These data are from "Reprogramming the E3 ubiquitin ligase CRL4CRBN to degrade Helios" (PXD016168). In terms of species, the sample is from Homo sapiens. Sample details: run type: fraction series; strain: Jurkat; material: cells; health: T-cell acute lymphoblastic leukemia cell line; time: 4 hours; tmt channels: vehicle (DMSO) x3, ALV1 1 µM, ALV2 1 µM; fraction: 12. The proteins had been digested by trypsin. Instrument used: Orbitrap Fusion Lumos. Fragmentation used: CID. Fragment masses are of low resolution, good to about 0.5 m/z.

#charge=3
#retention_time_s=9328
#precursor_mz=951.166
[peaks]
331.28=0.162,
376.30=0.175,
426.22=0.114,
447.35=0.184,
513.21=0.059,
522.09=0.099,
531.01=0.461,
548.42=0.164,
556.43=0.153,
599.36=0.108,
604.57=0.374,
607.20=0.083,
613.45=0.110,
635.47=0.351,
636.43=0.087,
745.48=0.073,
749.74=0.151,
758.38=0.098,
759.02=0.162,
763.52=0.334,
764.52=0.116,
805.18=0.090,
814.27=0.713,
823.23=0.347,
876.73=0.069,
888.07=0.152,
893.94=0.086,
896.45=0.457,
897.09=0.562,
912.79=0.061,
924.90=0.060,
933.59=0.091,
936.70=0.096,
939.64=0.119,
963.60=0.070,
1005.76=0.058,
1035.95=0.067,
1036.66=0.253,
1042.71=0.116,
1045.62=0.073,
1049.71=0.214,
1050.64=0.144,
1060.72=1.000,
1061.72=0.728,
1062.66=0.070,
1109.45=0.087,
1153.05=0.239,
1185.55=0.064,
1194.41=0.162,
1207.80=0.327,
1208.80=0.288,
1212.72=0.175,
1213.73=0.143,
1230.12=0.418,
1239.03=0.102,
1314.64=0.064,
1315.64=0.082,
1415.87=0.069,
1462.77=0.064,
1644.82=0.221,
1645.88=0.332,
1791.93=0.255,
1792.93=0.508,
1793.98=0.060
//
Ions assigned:
376.30,y1
447.35,y2
548.42,y3
635.47,y4
763.52,y5
876.73,y6
963.60,y7
1060.72,y8
531.01,y8++
1207.80,y9
604.57,y9++
331.28,b1
556.43,b3
613.45,b4
1049.71,b8
758.38,b12++
1644.82,b13
823.23,b13++
1791.93,b14
896.45,b14++
1109.45,b18++
1153.05,b19++
1239.03,b21++
745.48,y5-H2O
1042.71,y8-H2O
749.74,b12-H2O++
814.27,b13-H2O++
1035.95,b17-H2O++
1194.41,b20-H2O++
936.70,b7 or b15-NH3++
1212.72,b9 or y20++
636.43,y4 isotope
764.52,y5 isotope
1050.64,b8 isotope
1061.72,y8 isotope
1208.80,y9 isotope
Best hit: (tmt)-TPQGPPEIYSDTQ(deam)FPSLQSTAK(tmt) 0.70; something unlisted 0.30
Measured neutral mass: 2850.476 Da